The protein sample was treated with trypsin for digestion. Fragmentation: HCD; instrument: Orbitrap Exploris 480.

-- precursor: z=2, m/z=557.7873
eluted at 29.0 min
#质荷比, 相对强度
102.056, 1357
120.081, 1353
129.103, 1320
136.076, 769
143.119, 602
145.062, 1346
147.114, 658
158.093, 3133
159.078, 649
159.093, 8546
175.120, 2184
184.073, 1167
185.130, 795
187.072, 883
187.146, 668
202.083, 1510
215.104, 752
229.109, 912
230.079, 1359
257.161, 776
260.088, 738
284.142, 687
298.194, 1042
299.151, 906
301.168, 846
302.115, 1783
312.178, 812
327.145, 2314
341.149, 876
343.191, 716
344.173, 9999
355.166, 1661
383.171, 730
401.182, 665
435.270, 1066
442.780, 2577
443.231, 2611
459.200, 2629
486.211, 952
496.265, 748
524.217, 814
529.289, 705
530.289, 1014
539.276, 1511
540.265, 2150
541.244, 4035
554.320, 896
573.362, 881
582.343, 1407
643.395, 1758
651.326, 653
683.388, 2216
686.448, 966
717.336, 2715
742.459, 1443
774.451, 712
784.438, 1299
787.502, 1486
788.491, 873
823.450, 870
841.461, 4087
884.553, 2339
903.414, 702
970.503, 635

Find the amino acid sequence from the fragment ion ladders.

The 2+ precursor at m/z 557.7873 corresponds to a neutral mass of 1113.560 Da.

y series, reading in from the C-terminus, initial value water plus a proton (19.018):
y1 175.120: +156.102 = R
y3 435.270: +260.150 = a mass that would fit F + L/I
y4 582.343: +147.073 = F
y5 683.388: +101.045 = T
y6 784.438: +101.050 = T
y7 841.461: +57.023 = G
y8 970.503: +129.042 = E
Subtracting the last y ion from MH+: 144.06 = a mass that would fit G + S

Combined: <gap 144.06>EGTTF<gap 260.150>R. These steps give only the mass of each gap.

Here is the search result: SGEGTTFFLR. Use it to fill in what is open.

144.06 = SG (calculated 144.053)
260.150 = FL (calculated 260.152)
Whole peptide: calculated 1113.545 Da, measured 1113.560.

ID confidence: very likely
Annotated peaks: immonium E at 102.056; immonium F at 120.081; b2+ at 145.062; y1-NH3+ at 158.093; y1+ at 175.120; y3+ at 435.270; y4+ at 582.343; y5+ at 683.388; y6+ at 784.438; y7-H2O+ at 823.450; y7+ at 841.461; y8+ at 970.503
Apparently also in the isolation window: NDPTLELLAK [z=2] - y1+ at 147.114; b2+ at 230.079; y5+ at 573.362; y6+ at 686.448; y7+ at 787.502; y8+ at 884.553